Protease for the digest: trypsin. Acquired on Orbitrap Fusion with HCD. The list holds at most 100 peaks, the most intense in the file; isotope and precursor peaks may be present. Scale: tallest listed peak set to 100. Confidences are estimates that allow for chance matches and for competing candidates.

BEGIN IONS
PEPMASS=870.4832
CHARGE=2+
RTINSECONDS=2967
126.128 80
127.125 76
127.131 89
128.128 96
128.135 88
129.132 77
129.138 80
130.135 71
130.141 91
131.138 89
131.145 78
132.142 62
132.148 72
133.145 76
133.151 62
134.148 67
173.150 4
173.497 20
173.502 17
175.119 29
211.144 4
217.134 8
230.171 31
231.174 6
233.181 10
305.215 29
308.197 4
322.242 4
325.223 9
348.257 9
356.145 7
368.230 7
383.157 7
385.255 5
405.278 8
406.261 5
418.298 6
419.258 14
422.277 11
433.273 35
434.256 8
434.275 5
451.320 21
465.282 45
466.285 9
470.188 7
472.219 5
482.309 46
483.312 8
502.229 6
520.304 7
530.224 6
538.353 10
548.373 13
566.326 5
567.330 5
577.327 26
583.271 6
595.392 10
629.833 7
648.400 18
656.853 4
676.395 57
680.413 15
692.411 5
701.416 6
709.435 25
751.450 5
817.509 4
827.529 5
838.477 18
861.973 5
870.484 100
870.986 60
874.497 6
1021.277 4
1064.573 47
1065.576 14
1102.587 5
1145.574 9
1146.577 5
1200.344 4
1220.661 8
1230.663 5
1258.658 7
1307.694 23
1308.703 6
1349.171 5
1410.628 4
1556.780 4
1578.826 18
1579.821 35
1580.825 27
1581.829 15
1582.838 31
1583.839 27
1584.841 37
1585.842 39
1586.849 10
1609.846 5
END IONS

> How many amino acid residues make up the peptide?
Its length is 13 residues.

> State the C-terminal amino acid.
R, arginine.

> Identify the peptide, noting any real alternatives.
[TMTpro]-QSGVPEENLPPIR (confident)

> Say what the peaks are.
175.119 y1, 385.255 y3, 482.309 y4, 595.392 y5, 709.435 y6, 838.477 y7, 1064.573 y9, 1220.661 y11, 1307.694 y12, 433.273 b1, 520.304 b2, 577.327 b3, 676.395 b4, 1145.574 b8, 1258.658 b9, 368.230 y3-NH3, 465.282 y4-NH3, 692.411 y6-NH3, 405.278 a1, 648.400 a4, 1230.663 a9, 861.973 precursor-NH3^2+, 870.484 precursor^2+, 308.197 internal LPP, 356.145 internal PEE, 470.188 internal PEEN, 583.271 internal PEENL, 305.215 whole tag, 126.128 tag reporter, 127.125 tag reporter, 127.131 tag reporter, 128.128 tag reporter, 128.135 tag reporter, 129.132 tag reporter, 129.138 tag reporter, 130.135 tag reporter, 130.141 tag reporter, 131.138 tag reporter, 131.145 tag reporter, 132.142 tag reporter, 132.148 tag reporter, 133.145 tag reporter, 133.151 tag reporter, 134.148 tag reporter, 434.275 b1 isotope, 466.285 y4-NH3 isotope, 483.312 y4 isotope, 870.986 precursor^2+ isotope, 1065.576 y9 isotope, 1146.577 b8 isotope, 1308.703 y12 isotope

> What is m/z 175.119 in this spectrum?
The peak at m/z 175.119 is the ion y1, which here means the last residue (R), charge 1+.

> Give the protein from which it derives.
RNA polymerase II-associated protein 3 (Rpap3, Q68FQ7), residues 45 to 57.

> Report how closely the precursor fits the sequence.
That is an error of -1.1 ppm, since the calculated m/z is 870.4842.

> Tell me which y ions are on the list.
y1, y3, y4, y5, y6, y7, y9, y11 and y12.